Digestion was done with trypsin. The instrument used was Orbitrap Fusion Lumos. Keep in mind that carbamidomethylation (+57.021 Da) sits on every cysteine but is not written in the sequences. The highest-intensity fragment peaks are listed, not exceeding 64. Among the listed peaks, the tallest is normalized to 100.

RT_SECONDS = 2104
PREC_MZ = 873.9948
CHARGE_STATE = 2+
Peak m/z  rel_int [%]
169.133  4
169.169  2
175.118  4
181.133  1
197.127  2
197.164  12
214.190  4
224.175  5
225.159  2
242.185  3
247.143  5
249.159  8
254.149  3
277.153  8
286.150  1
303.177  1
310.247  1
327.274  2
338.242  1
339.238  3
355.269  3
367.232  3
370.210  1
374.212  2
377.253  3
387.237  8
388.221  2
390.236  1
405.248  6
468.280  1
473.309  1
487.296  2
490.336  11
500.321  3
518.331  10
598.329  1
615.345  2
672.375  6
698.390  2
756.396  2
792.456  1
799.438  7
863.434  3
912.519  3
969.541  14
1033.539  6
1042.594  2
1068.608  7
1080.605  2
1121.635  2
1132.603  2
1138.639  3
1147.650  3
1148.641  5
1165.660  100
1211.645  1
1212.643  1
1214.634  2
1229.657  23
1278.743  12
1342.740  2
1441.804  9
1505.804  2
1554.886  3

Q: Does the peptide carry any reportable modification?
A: Yes, the peptide carries oxidation on M10.

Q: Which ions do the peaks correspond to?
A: 175.12: y1; 214.19: a2; 224.18: b2-H2O; 225.16: b2-NH3; 242.19: b2; 254.15: internal PVG; 286.15: y2-NH3; 303.18: y2; 367.23: internal LPVG; 374.21: y3; 377.25: a3; 387.24: b3-H2O; 388.22: b3-NH3; 390.24: internal LYL; 405.25: b3; 468.28: internal PVGIT; 487.30: y4; 490.34: a4; 500.32: b4-H2O; 518.33: b4; 598.33: y5-NH3; 698.39: y6-CH4SO; 799.44: y7-CH4SO; 863.43: y7; 912.52: y8-CH4SO; 969.54: y9-CH4SO; 1033.54: y9; 1068.61: y10-CH4SO; 1132.60: y10; 1165.66: y11-CH4SO; 1211.65: y11-H2O; 1212.64: y11-NH3; 1229.66: y11; 1278.74: y12-CH4SO; 1342.74: y12; 1441.80: y13-CH4SO; 1505.80: y13; 1554.89: y14-CH4SO

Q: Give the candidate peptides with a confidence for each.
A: KLYLPVGITM[Oxidation]QLAQR [0.99]

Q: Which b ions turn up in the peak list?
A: b2, b3 and b4.

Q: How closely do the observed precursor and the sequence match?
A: The calculated m/z is 874.0004, so the error is -6.4 ppm.

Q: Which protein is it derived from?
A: DNA topoisomerase 1 (topA, A5FIU3), residues 261 to 275.